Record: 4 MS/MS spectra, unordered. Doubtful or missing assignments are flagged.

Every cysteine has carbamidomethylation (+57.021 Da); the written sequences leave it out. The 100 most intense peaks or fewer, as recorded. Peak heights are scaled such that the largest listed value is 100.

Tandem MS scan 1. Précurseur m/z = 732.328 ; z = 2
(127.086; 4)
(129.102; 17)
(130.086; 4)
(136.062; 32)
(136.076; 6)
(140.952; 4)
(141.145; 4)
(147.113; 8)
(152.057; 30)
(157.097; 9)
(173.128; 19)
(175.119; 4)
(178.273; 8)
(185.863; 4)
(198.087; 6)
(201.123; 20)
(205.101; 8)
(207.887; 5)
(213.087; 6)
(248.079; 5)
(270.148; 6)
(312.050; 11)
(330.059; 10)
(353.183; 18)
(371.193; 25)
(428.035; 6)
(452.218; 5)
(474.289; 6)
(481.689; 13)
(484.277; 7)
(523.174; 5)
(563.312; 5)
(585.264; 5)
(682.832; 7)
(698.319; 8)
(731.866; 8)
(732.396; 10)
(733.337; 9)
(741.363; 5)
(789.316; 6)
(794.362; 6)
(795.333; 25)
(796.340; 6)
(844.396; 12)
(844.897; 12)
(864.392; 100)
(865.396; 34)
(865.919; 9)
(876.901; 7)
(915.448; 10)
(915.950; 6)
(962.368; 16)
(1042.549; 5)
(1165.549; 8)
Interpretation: unassigned

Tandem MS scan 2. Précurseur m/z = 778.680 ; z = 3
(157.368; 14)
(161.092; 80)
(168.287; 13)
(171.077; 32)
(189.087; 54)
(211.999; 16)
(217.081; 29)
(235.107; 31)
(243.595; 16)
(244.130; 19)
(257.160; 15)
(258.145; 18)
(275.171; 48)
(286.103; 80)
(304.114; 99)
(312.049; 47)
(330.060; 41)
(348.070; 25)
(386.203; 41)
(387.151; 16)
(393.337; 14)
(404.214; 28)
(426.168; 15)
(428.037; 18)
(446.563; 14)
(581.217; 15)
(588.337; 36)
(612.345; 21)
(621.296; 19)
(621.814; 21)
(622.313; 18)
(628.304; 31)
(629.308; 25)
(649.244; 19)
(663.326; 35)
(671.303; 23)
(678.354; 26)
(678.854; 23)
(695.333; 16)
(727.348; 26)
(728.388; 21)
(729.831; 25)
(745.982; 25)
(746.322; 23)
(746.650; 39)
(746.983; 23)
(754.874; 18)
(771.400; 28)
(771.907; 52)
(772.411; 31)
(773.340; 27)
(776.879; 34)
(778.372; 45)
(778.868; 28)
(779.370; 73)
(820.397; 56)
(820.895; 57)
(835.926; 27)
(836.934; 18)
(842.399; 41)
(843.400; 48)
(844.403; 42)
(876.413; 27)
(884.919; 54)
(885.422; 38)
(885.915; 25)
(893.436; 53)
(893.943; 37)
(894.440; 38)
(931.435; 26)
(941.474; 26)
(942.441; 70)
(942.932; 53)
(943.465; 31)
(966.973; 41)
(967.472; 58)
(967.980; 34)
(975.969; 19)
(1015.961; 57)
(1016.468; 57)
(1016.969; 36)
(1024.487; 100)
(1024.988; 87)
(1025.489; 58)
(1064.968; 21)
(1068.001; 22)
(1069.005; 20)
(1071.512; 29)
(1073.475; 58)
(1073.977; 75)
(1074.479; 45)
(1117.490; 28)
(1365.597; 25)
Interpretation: TSDFDESVINS[Phospho]NRNSAIEQK, 0.95
Explained intensity: 61%
Bonds covered: 10 of 19
Assigned peaks: 161.09: a2; 171.08: b2-H2O; 189.09: b2; 217.08: int ES; 257.16: y2-H2O; 258.15: y2-NH3; 275.17: y2; 286.10: b3-H2O; 304.11: b3; 386.20: y3-H2O; 404.21: y3; 588.34: y5; 621.81: y11-H3PO4(2+); 622.31: y11-H3PO4(2+)+i; 678.35: y12-H3PO4(2+); 678.85: y12-H3PO4(2+)+i; 727.35: y12(2+); 771.40: y7-H2O; 776.88: y13(2+); 820.40: y14(2+); 820.90: y14(2+)+i; 835.93: y15-H3PO4(2+); 876.41: y15-NH3(2+); 884.92: y15(2+); 885.42: y15(2+)+i; 885.92: y15(2+)+2i; 893.44: y16-H3PO4(2+); 893.94: y16-H3PO4(2+)+i; 894.44: y16-H3PO4(2+)+2i; 942.44: y16(2+); 942.93: y16(2+)+i; 966.97: y17-H3PO4(2+); 967.47: y17-H3PO4(2+)+i; 967.98: y17-H3PO4(2+)+2i; 1015.96: y17(2+); 1016.47: y17(2+)+i; 1016.97: y17(2+)+2i; 1024.49: y18-H3PO4(2+); 1024.99: y18-H3PO4(2+)+i; 1025.49: y18-H3PO4(2+)+2i; 1064.97: y18-NH3(2+); 1068.00: y19-H3PO4(2+); 1073.48: y18(2+); 1073.98: y18(2+)+i; 1074.48: y18(2+)+2i

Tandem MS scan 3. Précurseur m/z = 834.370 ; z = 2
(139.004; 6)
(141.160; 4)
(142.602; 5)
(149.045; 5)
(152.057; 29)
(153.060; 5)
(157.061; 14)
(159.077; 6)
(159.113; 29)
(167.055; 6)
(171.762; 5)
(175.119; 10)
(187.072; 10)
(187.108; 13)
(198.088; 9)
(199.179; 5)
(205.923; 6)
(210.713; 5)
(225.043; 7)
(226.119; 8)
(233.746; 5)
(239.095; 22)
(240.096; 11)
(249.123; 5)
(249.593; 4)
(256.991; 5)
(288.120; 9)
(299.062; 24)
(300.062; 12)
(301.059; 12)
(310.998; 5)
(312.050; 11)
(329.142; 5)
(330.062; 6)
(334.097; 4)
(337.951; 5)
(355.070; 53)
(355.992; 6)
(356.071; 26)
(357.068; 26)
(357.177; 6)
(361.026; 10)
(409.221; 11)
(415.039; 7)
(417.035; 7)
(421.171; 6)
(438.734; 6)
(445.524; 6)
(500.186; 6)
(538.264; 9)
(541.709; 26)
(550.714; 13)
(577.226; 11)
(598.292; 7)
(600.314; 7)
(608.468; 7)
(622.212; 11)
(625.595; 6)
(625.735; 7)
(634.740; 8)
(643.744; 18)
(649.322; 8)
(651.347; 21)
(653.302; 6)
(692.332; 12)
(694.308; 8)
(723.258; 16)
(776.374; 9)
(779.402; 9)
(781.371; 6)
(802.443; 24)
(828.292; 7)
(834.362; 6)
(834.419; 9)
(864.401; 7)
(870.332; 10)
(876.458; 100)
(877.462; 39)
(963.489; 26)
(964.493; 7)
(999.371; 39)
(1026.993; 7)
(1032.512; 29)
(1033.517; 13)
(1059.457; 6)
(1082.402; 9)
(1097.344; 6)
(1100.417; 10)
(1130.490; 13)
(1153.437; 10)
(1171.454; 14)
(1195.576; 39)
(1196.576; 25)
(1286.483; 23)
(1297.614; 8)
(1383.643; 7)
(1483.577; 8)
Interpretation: VSSTYS[Phospho]SPGALEFSR, 0.95
Explained intensity: 31%
Bonds covered: 7 of 14
Assigned peaks: 159.11: a2; 175.12: y1; 187.11: b2; 226.12: int PGA; 357.18: b4-H2O; 409.22: y3; 438.73: y8(2+); 598.29: y11-H3PO4(2+); 651.35: y5; 692.33: y13-H3PO4(2+); 694.31: b7-H3PO4; 779.40: y7; 834.36: precursor(2+); 876.46: y8; 877.46: y8+i; 963.49: y9; 964.49: y9+i; 1195.58: y11-H3PO4; 1196.58: y11-H3PO4+i

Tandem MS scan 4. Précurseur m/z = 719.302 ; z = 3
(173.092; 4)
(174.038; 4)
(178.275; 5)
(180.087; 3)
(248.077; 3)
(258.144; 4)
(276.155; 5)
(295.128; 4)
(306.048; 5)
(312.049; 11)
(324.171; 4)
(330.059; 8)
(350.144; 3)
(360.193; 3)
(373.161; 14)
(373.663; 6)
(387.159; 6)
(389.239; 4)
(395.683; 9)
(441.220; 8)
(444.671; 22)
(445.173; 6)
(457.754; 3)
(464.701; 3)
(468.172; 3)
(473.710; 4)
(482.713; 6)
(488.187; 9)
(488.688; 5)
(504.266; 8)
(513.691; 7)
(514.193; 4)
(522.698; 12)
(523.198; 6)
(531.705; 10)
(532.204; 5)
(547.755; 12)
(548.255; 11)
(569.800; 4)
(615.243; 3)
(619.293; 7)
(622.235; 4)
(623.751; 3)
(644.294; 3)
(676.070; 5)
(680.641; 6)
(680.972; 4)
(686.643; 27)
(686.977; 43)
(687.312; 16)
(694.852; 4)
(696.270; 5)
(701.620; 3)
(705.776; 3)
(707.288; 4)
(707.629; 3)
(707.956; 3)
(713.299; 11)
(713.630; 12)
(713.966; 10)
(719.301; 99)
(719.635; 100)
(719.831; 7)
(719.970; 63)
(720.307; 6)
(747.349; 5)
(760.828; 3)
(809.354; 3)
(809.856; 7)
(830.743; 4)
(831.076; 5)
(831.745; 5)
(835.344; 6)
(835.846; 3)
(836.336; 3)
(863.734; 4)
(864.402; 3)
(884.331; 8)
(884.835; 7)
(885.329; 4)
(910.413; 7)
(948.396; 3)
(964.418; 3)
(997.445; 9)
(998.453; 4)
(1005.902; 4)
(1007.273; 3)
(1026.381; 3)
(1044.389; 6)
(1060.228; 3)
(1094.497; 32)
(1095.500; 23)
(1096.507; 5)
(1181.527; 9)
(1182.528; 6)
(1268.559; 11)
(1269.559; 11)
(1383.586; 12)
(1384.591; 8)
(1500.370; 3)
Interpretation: T[Phospho]RSNPHDSSPSYQDDLEK, 0.85; alternatively TRS[Phospho]NPHDSSPSYQDDLEK, 0.10
Explained intensity: 79%
Bonds covered: 13 of 17
Assigned peaks under the best match: 258.14: y2-H2O; 276.16: y2; 350.14: int PHD; 387.16: b6(2+); 389.24: y3; 395.68: b7-H3PO4(2+); 441.22: b4-H3PO4; 444.67: b7(2+); 445.17: b7(2+)+i; 482.71: b9-H3PO4(2+); 488.19: b8(2+); 488.69: b8(2+)+i; 504.27: y4; 522.70: b9-H2O(2+); 523.20: b9-H2O(2+)+i; 531.71: b9(2+); 532.20: b9(2+)+i; 547.76: y9(2+); 548.26: y9(2+)+i; 619.29: y5; 623.75: b11(2+); 686.64: precursor-H3PO4(3+); 686.98: precursor-H3PO4(3+)+i; 687.31: precursor-H3PO4(3+)+2i; 696.27: b12-H2O(2+); 713.30: precursor-H2O(3+); 713.63: precursor-H2O(3+)+i; 713.97: precursor-H2O(3+)+2i; 719.30: precursor(3+); 719.64: precursor(3+)+i; 719.97: precursor(3+)+2i; 720.31: precursor(3+)+3i; 747.35: y6; 760.83: y13(2+); 809.35: y14(2+); 835.34: b15-H3PO4(2+); 835.85: b15-H3PO4(2+)+i; 836.34: b15-H3PO4(2+)+2i; 884.33: b15(2+); 884.84: b15(2+)+i; 885.33: b15(2+)+2i; 910.41: y7; 964.42: b9-H3PO4; 997.45: y8; 998.45: y8+i; 1044.39: b9-H2O; 1094.50: y9; 1095.50: y9+i; 1096.51: y9+2i; 1181.53: y10; 1182.53: y10+i; 1268.56: y11; 1269.56: y11+i; 1383.59: y12; 1384.59: y12+i

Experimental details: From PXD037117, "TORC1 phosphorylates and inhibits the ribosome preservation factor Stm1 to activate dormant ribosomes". The study's record names Saccharomyces cerevisiae and Homo sapiens. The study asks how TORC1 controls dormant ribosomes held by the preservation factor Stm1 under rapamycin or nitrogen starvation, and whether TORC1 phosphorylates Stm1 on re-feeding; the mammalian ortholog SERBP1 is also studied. Recorded on Orbitrap Fusion Lumos.